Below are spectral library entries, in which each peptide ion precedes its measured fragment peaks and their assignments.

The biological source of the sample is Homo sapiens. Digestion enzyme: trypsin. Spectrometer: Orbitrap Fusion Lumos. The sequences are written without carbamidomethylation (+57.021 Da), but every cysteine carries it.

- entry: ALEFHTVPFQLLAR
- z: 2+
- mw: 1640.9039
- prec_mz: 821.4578
mass | rel. int. | label
157.1321 | 95 | a2+
175.1197 | 137 | y1+
177.6772 | 94 | 
181.5590 | 104 | 
185.1293 | 233 | b2+
214.4697 | 101 | 
236.3445 | 117 | 
285.1355 | 125 | FH internal
290.4827 | 112 | 
314.1711 | 111 | b3+
342.0921 | 107 | 
521.3028 | 121 | 
699.3518 | 177 | b6+
765.8301 | 125 | 
812.4517 | 282 | precursor-H2O++
844.5019 | 999 | y7+
943.2119 | 114 | 
943.5734 | 332 | y8+
1044.6222 | 616 | y9+
1069.5647 | 182 | 
1181.6769 | 315 | y10+
Confidence in the match: confident